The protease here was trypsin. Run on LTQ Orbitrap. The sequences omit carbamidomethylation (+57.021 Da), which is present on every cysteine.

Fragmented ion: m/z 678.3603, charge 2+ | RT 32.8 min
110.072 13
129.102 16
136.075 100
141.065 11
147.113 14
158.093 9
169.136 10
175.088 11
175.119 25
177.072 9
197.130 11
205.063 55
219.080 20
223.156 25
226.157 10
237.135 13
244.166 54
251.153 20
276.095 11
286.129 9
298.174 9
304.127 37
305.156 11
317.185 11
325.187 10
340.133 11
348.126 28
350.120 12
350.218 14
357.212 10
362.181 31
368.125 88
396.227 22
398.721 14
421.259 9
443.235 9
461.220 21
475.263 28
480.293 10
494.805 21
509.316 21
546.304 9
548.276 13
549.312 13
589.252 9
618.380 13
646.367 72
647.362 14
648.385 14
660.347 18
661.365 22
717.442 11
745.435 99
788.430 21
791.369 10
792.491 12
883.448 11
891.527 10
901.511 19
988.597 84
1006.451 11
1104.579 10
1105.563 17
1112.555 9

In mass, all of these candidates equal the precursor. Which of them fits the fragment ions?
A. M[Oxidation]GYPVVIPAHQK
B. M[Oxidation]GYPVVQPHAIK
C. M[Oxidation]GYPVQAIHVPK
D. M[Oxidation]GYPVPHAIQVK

Choice C (M[Oxidation]GYPVQAIHVPK).

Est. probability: 0.98
Peak labels:
136.075,immonium Y
368.125,b3
988.597,y9
646.367,int(PVQAIH)
205.063,b2
244.166,y2
304.127,b3-CH4SO
396.227,int(PVQA)
494.805,y9++
129.102,y1-H2O
350.218,int(IHV)
147.113,y1
110.072,immonium H
548.276,b10-NH3++
350.120,b3-H2O
340.133,a3
141.065,b2-CH4SO
325.187,int(PVQ)
226.157,y2-H2O
480.293,y4
891.527,y8
1112.555,b10
421.259,int(AIHV)
177.072,a2